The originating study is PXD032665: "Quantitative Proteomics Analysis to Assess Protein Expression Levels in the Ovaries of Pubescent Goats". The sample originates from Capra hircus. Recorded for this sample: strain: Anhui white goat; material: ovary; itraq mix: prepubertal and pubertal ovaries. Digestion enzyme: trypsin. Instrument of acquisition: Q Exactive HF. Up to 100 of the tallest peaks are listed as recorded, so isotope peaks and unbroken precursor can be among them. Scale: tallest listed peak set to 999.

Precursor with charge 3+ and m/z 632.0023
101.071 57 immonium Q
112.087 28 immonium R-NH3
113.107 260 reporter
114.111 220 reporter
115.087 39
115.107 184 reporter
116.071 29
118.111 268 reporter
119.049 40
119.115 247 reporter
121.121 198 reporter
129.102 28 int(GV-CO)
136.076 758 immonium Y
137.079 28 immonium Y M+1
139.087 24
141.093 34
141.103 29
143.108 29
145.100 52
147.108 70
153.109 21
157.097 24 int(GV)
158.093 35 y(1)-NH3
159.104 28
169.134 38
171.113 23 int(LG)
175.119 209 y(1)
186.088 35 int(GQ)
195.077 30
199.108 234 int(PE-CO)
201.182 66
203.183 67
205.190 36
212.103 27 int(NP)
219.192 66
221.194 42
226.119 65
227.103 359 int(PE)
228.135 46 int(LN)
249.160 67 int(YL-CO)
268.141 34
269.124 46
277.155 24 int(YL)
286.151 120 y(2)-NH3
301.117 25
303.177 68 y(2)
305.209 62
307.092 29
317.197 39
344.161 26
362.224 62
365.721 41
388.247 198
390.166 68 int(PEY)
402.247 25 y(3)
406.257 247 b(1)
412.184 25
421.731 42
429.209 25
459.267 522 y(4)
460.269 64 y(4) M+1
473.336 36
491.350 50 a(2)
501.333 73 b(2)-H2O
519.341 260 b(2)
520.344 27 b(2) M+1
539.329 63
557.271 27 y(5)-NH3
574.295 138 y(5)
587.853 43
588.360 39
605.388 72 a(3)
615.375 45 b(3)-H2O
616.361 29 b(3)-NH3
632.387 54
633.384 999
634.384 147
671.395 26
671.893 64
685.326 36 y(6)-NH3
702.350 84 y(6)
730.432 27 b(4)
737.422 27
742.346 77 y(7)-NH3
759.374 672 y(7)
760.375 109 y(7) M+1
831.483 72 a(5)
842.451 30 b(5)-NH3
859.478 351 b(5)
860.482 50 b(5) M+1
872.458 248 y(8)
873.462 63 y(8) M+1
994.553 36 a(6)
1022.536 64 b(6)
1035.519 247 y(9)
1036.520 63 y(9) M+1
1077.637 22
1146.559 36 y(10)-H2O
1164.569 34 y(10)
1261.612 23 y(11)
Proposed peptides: {"(itraq8)-TLNPEYLGQDGVQR": 0.99}
Chemical formula: C75[13C]7H132N23[15N]O27 | Calculated monoisotopic mass: 1892.9899 Da | Intensity explained: 72% | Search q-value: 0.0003 | Precursor neutral mass: 1892.985 Da | Residues the ladder does not order: none